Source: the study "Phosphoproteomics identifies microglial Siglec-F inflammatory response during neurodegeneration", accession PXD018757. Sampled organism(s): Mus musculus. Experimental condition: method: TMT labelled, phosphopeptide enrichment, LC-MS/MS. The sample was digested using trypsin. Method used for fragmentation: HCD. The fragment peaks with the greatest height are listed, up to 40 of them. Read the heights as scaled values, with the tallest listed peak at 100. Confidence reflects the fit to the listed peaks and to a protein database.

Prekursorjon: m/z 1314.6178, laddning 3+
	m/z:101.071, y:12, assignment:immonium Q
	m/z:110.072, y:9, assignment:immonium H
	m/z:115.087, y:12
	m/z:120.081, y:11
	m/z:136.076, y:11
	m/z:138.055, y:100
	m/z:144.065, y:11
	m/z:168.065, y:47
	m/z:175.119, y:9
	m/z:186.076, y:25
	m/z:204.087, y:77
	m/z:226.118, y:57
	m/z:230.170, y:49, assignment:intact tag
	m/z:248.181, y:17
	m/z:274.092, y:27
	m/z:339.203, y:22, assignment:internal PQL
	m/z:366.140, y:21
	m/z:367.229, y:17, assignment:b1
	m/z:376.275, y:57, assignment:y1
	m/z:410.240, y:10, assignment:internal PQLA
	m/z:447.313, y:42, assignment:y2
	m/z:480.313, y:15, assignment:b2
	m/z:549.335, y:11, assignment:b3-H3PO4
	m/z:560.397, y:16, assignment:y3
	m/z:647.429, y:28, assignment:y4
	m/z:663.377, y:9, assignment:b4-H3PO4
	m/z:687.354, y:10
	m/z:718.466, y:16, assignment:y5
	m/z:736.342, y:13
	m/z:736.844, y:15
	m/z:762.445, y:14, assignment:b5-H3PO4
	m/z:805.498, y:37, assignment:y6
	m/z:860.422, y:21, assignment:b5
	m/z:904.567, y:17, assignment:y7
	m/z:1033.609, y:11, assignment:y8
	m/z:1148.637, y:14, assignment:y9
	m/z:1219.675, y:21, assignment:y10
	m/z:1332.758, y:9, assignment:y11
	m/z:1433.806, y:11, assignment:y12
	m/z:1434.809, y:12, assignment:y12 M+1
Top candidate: (+229.16)-HLS(+79.97)NVSS(+79.97)TGSIDMVDS(+79.97)PQLATLADEVSASLAK(+229.16)
Certainty: 25%
Lower-ranked matches: (+229.16)-HLS(+79.97)NVSSTGS(+79.97)IDMVDS(+79.97)PQLATLADEVSASLAK(+229.16) - 20%; (+229.16)-HLS(+79.97)NVS(+79.97)STGSIDMVDS(+79.97)PQLATLADEVSASLAK(+229.16) - 20%; (+229.16)-HLS(+79.97)NVSST(+79.97)GSIDMVDS(+79.97)PQLATLADEVSASLAK(+229.16) - 10%
Same sequence; the site is what is uncertain.